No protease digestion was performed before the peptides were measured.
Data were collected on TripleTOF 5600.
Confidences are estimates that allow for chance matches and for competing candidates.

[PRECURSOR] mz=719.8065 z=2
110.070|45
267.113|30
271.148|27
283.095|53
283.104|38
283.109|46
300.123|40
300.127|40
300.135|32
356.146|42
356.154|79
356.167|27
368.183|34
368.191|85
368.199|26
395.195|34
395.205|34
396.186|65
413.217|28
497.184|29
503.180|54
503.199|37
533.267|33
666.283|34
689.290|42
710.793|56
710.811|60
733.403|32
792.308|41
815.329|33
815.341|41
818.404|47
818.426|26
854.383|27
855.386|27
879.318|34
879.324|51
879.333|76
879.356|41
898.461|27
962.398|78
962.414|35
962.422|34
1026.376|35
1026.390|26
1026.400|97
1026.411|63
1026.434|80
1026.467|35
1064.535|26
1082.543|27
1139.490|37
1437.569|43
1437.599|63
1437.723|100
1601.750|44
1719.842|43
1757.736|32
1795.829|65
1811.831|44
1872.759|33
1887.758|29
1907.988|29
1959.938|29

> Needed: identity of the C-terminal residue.
That is alanine (A).

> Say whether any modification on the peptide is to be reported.
Yes. To be listed: oxidation on M10.

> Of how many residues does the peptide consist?
13 amino acid residues.

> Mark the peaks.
{"110.070": "immonium H", "283.104": "b3-NH3", "300.127": "b3", "356.154": "y3", "395.205": "b4-H2O", "396.186": "b4-NH3", "413.217": "b4", "503.199": "y4", "666.283": "b12-H2O²⁺", "689.290": "y6", "710.811": "p-H2O²⁺", "792.308": "y7", "815.329": "y8-CH4SO", "879.333": "y8", "962.398": "y9-CH4SO", "1026.400": "y9", "1139.490": "y10"}

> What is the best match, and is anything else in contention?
{"QGNIFSCSVM(ox)HEA": 0.99}

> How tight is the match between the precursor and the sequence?
The deviation from the calculated m/z of 719.8081 is -2.2 ppm.

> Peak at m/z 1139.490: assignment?
m/z 1139.490 is due to y10, that is, the last 10 residues (IFSCSVMHEA), charge 1+.

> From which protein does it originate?
Immunoglobulin heavy constant gamma 3 (IGHG3, P01860), residues 349 to 361.

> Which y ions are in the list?
y3, y4, y6, y7, y8, y9 and y10.